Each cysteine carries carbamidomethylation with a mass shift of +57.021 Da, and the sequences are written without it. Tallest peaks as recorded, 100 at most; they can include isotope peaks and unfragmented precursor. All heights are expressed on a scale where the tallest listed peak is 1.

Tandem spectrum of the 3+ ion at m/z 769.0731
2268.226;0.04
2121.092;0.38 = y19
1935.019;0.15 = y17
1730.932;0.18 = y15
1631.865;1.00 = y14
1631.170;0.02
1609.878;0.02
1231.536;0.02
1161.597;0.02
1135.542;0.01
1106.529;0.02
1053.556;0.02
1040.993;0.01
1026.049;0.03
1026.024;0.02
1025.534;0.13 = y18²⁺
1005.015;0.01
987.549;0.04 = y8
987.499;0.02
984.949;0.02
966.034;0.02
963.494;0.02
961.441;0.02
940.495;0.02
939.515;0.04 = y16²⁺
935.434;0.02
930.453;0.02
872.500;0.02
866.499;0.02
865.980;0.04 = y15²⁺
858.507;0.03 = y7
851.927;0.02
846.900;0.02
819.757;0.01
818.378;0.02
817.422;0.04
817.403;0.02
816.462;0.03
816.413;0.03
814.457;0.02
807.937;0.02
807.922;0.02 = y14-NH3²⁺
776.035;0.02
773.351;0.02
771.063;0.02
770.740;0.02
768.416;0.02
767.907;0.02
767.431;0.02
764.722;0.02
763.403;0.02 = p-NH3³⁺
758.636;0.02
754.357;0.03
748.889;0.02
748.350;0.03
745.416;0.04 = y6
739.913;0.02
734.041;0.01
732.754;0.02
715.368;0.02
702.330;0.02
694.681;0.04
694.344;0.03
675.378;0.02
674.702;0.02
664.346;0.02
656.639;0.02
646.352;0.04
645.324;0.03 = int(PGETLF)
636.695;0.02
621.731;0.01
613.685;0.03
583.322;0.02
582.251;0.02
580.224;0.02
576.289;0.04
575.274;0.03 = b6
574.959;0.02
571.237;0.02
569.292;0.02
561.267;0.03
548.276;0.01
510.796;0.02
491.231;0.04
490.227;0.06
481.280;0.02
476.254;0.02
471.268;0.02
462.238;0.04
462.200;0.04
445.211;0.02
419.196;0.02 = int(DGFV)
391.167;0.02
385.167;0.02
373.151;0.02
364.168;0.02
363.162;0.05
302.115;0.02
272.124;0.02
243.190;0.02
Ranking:
- AIADGFVPGETLFEIEEALKR (very high, 99%)
PTMs: none | Molecular formula: C105H165N25O33 | Theoretical neutral mass: 2304.2002 Da | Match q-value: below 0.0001 | Protein match: Ketol-acid reductoisomerase (ilvC, A0A3M7TIE6) | Location: 70-90 | Taxon: Chryseobacterium nematophagum | Precursor neutral mass: 2304.197 Da | Order not shown by the fragments: A1-I2, P8-F13, E16-R21

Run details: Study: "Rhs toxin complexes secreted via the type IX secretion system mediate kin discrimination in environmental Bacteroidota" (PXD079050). Sample source (organism): Chryseobacterium nematophagum. Recorded for this sample: material: culture supernatant (secreted proteins); time: overnight culture; extract: TCA precipitation. The digesting enzyme was trypsin. Spectra from timsTOF HT.